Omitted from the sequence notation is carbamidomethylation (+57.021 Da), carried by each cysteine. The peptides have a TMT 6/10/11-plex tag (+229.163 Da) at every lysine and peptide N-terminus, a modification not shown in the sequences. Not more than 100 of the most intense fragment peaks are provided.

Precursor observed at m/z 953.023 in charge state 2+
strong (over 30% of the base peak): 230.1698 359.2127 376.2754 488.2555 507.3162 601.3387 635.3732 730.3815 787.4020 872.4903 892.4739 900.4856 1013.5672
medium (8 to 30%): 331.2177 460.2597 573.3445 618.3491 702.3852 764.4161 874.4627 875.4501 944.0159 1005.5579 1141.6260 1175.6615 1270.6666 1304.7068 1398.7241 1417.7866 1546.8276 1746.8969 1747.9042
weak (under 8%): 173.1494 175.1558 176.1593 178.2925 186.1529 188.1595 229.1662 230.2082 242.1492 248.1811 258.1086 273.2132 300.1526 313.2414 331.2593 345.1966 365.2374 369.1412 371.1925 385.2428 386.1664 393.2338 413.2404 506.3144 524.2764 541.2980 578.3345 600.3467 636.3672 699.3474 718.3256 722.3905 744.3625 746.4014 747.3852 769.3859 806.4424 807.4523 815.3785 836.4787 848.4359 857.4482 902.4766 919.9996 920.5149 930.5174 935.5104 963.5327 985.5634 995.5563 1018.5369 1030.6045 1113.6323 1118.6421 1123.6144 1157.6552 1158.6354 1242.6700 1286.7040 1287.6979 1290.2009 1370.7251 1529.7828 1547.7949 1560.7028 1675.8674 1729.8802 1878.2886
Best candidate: EELEGLIQEQMK, high
Mods: only the fixed ones
Molecular formula: C77[13C]8H143N17[15N]2O27S
Monoisotopic mass: 1904.0331 Da
Cleavages seen: 11 of 11
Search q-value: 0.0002
Neutral mass: 1904.031 Da
Fragment matches: {"230.1698": "tag ion", "242.1492": "IQ internal", "258.1086": "QE internal", "300.1526": "LEG internal", "331.2177": "a1", "359.2127": "b1", "371.1925": "IQE internal", "376.2754": "y1", "386.1664": "QEQ internal", "413.2404": "LEGL internal", "460.2597": "a2", "488.2555": "b2", "507.3162": "y2", "573.3445": "a3", "601.3387": "b3", "618.3491": "y3-17", "635.3732": "y3", "702.3852": "a4", "730.3815": "b4", "746.4014": "y4-18", "747.3852": "y4-17", "764.4161": "y4", "769.3859": "b5-18", "787.4020": "b5", "872.4903": "a6", "874.4627": "y5-18", "875.4501": "y5-17", "892.4739": "y5", "900.4856": "b6", "944.0159": "p-18^2", "995.5563": "b7-18", "1005.5579": "y6", "1013.5672": "b7", "1113.6323": "a8", "1118.6421": "y7", "1123.6144": "b8-18", "1141.6260": "b8", "1157.6552": "y8-18", "1158.6354": "y8-17", "1175.6615": "y8", "1242.6700": "a9", "1270.6666": "b9", "1286.7040": "y9-18", "1304.7068": "y9", "1370.7251": "a10", "1398.7241": "b10", "1417.7866": "y10", "1546.8276": "y11"}

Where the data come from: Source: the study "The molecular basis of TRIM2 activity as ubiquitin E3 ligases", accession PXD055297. Species in the dataset: Homo sapiens and Mus musculus. Conditions of this sample: method: TMT isobaric labelling, high pH reversed-phase fractionation, nanoLC-MS/MS DDA; fraction: fraction 10. Digestion enzyme: trypsin. Fragmented by HCD.